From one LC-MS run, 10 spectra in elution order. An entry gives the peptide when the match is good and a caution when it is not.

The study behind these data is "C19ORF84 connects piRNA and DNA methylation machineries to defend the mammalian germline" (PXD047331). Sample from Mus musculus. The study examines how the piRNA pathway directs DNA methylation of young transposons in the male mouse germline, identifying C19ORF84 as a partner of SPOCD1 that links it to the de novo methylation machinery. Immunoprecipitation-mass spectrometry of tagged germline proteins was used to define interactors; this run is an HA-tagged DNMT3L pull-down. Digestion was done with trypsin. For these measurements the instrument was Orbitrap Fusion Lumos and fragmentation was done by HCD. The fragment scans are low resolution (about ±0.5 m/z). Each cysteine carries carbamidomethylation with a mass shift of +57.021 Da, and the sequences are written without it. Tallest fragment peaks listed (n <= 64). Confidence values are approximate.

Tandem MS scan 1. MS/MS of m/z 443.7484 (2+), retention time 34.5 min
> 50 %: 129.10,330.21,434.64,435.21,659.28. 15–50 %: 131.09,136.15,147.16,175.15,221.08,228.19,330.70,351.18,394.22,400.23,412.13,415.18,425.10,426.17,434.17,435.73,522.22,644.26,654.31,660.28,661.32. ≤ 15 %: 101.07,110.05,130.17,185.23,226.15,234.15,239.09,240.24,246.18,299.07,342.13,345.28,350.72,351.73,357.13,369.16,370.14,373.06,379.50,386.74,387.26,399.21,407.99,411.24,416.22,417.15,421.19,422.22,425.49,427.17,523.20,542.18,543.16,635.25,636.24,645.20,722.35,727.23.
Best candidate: no peptide assigned

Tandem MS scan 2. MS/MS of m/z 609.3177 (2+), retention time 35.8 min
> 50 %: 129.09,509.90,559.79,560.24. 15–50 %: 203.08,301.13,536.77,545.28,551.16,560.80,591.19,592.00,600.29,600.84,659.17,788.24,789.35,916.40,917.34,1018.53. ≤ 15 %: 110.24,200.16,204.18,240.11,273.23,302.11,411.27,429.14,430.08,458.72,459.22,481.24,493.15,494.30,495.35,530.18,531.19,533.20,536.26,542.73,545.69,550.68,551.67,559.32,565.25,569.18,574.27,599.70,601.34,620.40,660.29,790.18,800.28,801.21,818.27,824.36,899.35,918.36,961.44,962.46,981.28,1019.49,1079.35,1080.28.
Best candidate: KQHSYIEQGK
Confidence: strong, 90%
Taxon: Mus musculus
Order not shown by the fragments: I6-K10
Interpreted peaks: y5 at 574.27 | y7 at 824.36 | y8 at 961.44 | y9^2 at 545.28 | b4 at 481.24 | y1-H2O at 129.09 | b2-NH3 at 240.11 | b9^2 or y9-H2O^2 at 536.26 | precursor-H2O^2 at 600.29 | immonium H at 110.24 | y8 iso1 at 962.46

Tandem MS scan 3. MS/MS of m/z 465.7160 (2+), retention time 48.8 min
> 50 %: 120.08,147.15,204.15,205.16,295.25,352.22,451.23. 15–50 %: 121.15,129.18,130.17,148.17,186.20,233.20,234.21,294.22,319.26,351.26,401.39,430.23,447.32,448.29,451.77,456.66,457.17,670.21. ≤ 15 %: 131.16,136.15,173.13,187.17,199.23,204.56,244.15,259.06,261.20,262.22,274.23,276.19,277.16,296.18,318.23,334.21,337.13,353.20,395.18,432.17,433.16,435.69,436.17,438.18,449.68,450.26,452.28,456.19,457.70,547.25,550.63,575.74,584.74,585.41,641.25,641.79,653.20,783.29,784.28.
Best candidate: unknown

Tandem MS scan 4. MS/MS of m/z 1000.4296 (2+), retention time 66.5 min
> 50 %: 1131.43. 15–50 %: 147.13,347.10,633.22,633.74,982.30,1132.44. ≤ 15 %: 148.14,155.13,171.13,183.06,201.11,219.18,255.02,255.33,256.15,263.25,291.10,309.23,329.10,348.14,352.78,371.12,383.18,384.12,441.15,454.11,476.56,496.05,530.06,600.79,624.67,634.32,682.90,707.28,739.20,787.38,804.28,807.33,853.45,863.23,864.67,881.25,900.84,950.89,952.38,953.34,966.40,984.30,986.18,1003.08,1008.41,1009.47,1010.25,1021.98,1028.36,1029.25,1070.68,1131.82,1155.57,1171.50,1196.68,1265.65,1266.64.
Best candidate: none found

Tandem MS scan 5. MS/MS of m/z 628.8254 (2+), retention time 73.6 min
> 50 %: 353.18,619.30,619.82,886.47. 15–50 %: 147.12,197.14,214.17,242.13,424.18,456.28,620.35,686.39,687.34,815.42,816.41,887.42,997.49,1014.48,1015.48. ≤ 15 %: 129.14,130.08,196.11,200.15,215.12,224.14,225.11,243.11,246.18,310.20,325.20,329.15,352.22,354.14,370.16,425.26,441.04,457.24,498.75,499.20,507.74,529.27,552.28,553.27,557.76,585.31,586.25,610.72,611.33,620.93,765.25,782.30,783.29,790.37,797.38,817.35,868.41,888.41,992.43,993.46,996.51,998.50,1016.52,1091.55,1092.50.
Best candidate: QLSQQHM[+15.9949]QIK
Confidence: weak, 55%
Competing matches: QLQSQHM[+15.9949]QIK, very weak, 15%
The order of two neighbouring residues is in doubt.
Interpreted peaks for the leading candidate: y1 at 147.12 | y8 at 1015.48 | b2 at 242.13 | b3 at 329.15 | b4 at 457.24 | b5 at 585.31 | b8 at 997.49 | y1-H2O at 129.14 | y3-H2O at 370.16 | b2-H2O at 224.14 | b2-NH3 at 225.11 | a2 at 214.17 | b8^2 or y8-H2O^2 at 499.20 | precursor-H2O^2 at 619.82 | b5 iso1 at 586.25 | y8 iso1 at 1016.52

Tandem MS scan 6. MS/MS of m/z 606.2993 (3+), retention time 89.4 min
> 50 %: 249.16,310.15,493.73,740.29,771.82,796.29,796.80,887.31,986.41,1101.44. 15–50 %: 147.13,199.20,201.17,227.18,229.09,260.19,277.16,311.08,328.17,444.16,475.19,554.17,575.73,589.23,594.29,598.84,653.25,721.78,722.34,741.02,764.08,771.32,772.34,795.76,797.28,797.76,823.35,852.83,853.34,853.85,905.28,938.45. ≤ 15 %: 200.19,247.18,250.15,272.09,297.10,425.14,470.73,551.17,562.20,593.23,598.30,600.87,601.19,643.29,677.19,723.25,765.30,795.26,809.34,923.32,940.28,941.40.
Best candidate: ISDQNASGAPPM[+15.9949]TVREK
Confidence: very weak, 20%
Competing matches: INPADIDLENEPWYK, very weak, 5%
More than one sequence is compatible with the scan.
Interpreted peaks for the leading candidate: y1 at 147.13 | y10 at 1101.44 | y10^2 at 551.17 | y15^2 at 809.34 | y16^2 at 852.83 | b2 at 201.17 | b4 at 444.16 | b10 at 941.40 | b12^2 at 593.23 | b15^2 at 771.82

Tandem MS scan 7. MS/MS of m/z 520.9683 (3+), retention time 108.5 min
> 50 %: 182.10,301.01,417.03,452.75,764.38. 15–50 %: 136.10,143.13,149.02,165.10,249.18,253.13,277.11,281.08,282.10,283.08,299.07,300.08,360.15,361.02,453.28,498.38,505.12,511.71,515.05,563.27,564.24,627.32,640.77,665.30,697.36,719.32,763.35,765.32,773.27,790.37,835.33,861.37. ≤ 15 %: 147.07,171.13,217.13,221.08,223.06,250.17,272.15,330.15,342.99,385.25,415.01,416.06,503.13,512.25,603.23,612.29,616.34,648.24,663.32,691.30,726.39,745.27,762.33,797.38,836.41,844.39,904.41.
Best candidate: unidentified

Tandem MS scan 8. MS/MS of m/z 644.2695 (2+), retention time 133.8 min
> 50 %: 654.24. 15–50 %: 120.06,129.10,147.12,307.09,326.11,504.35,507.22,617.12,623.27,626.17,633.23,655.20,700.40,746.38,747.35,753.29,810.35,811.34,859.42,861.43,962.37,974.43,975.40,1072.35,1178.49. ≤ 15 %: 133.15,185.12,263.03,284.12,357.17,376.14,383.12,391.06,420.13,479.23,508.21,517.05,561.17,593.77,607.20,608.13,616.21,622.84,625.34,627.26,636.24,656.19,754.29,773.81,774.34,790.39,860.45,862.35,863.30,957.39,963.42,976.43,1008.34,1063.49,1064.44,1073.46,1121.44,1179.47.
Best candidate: not identified

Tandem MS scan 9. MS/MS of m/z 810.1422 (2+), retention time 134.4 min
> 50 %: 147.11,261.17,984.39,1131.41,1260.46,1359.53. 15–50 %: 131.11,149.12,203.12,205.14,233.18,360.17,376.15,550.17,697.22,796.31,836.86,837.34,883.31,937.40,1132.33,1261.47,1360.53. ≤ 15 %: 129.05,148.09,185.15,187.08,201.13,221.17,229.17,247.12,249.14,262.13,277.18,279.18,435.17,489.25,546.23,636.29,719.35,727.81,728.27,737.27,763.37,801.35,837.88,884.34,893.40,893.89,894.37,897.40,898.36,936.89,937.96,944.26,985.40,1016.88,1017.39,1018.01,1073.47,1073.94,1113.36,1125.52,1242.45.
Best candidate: no reliable match

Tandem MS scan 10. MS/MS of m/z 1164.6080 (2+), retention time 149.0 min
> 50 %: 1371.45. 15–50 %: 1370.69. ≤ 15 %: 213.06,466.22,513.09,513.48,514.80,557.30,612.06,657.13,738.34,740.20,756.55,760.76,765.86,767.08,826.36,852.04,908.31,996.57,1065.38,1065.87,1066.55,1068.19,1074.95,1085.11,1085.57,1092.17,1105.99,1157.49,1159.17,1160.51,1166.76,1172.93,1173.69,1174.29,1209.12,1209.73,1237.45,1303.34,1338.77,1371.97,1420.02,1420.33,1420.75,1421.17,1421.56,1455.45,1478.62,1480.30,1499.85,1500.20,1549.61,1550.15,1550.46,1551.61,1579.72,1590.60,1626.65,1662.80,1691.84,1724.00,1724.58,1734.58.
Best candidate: no peptide assigned